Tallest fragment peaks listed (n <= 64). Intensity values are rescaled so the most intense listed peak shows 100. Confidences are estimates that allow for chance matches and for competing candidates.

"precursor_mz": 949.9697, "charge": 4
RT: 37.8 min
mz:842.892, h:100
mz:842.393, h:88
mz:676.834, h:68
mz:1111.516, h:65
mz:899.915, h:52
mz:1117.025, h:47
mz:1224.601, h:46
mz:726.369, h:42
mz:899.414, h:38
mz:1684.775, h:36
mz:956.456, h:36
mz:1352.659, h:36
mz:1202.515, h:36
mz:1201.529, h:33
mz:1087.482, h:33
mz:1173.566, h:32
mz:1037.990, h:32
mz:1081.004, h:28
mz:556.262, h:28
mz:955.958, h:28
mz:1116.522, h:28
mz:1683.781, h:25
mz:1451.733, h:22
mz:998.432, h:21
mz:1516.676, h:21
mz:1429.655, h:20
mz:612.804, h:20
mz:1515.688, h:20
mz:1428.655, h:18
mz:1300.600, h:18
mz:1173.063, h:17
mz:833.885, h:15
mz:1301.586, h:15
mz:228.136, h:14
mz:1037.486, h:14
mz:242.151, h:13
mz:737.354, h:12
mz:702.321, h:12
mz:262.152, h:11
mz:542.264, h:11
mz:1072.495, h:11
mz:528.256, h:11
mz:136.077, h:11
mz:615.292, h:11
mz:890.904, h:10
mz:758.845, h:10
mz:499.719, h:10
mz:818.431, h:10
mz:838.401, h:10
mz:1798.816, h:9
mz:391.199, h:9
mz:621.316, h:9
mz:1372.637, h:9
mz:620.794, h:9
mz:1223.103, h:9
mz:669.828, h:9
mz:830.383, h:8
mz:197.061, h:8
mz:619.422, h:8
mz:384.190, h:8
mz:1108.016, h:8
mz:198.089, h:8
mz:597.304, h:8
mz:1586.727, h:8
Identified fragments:
  136.077 imm. Y
  228.136 internal QV
  242.151 internal LQ
  262.152 y2
  384.190 internal PASGA
  391.199 y3
  499.719 b8++
  528.256 y4
  556.262 b9++
  612.804 b10++
  615.292 y5
  676.834 b11++
  702.321 y6
  726.369 b12++
  737.354 b6
  818.431 b14++
  830.383 y7
  833.885 y17-NH3++
  838.401 b7
  842.393 y17++
  842.892 y17++ isotope
  890.904 y18-NH3++
  899.414 y18++
  899.915 y18++ isotope
  955.958 y19++
  956.456 y19++ isotope
  998.432 b8
  1037.486 y20++
  1037.990 y20++ isotope
  1072.495 y21-NH3++
  1081.004 y21++
  1087.482 y10
  1108.016 y22-NH3++
  1111.516 b9
  1116.522 y22++
  1117.025 y22++ isotope
  1173.063 y23++
  1173.566 y23++ isotope
  1201.529 y11
  1224.601 b10
  1300.600 y12
  1352.659 b11
  1428.655 y14
  1429.655 y14 isotope
  1451.733 b12
  1515.688 y15
  1586.727 y16
  1683.781 y17
  1684.775 y17 isotope
Peptide call: LEEEHVTC(+57.02)LLQVLASYINPASGAVNGEAQSSHESR picked at isotope +1, firm, 99%
Calculated monoisotopic mass: 3794.8170 Da | Explained intensity: 88% | Cleavages seen: 25 of 34 | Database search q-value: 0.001 | Order not fixed by the main ion series: L1-V6, G22-A23, G26-A28, S34-R35

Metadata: This sample is of Sus scrofa domesticus origin. Conditions of this sample: strain: IPEC-J2; material: cells; genotype: overexpression of Flag-BIRC6-236aa; treatment: TGEV infection; dose: 1 MOI; time: 12 h after infection. The digestion used trypsin. Instrument: Orbitrap Fusion Lumos, HCD.